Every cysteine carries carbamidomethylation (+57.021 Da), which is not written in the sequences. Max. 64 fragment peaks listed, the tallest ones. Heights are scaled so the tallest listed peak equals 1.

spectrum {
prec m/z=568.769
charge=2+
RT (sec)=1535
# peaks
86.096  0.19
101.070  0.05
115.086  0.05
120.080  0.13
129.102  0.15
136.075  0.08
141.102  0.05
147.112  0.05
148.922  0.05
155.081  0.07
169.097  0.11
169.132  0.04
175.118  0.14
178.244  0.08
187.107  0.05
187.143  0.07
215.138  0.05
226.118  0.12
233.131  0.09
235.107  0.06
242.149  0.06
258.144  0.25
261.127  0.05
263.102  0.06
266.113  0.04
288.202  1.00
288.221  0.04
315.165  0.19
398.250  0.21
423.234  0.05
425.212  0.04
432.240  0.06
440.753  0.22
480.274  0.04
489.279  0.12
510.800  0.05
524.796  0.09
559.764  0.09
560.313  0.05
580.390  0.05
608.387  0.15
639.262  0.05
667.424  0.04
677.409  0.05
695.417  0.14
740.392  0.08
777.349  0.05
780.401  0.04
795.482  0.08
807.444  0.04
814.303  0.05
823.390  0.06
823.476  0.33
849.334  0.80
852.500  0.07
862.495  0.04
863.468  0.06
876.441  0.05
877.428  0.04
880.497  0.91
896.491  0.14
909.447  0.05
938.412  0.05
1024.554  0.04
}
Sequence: (ac)-RDQYEDLR
Assignment confidence: 0.70
Could also be: none
Precursor neutral mass: 1135.523 Da
Ions assigned: y2 at 288.202; b6 at 849.334; Imm-L/I at 86.096; y1 at 175.118; parent-H2O^2 at 559.764; Imm-Y at 136.075; y6 at 823.390; y7 at 938.412; Imm-Q at 101.070

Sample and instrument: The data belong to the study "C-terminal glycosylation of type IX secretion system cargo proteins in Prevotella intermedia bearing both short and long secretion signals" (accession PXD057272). Organism: Prevotella intermedia ATCC 25611 = DSM 20706. Sample details: strain: ATCC 25611; medium: brain-heart infusion and tryptic soy broth with hemin, vitamin K and cysteine; time: 24 h growth. Proteins were subjected to digestion with trypsin. Peptides were fragmented with HCD and the spectra were recorded on Orbitrap Fusion Lumos.